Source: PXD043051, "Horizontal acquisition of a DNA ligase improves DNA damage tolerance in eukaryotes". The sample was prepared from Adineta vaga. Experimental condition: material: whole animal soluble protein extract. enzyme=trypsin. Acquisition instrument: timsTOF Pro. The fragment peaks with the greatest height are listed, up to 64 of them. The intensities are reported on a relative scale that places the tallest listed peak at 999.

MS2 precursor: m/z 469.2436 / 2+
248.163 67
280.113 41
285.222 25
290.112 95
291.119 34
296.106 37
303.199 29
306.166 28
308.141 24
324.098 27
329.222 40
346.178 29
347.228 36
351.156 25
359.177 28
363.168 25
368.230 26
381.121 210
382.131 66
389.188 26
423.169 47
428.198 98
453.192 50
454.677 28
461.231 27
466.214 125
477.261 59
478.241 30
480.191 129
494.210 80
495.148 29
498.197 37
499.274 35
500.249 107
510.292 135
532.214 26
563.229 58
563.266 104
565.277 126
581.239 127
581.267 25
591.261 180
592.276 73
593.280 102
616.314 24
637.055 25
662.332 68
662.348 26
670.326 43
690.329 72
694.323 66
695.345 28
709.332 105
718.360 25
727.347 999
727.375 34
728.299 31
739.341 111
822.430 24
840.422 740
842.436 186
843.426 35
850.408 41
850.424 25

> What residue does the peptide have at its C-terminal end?
The residue is lysine (K).

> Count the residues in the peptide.
Residue count: 8.

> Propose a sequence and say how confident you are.
PIGC[+57.0215]YVTK
Posterior probability: 99%

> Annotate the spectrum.
248.163 y2, 347.228 y3, 510.292 y4, 670.326 y5, 727.347 y6, 840.422 y7, 428.198 b4, 591.261 b5, 690.329 b6, 329.222 y3-H2O, 709.332 y6-H2O, 822.430 y7-H2O, 563.266 a5, 662.332 a6, 381.121 internal GC[+57.0215]Y, 423.169 internal C[+57.0215]YV, 480.191 internal GC[+57.0215]YV, 494.210 internal IGC[+57.0215]Y

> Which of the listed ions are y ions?
y2, y3, y4, y5, y6 and y7.

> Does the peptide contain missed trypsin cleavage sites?
None.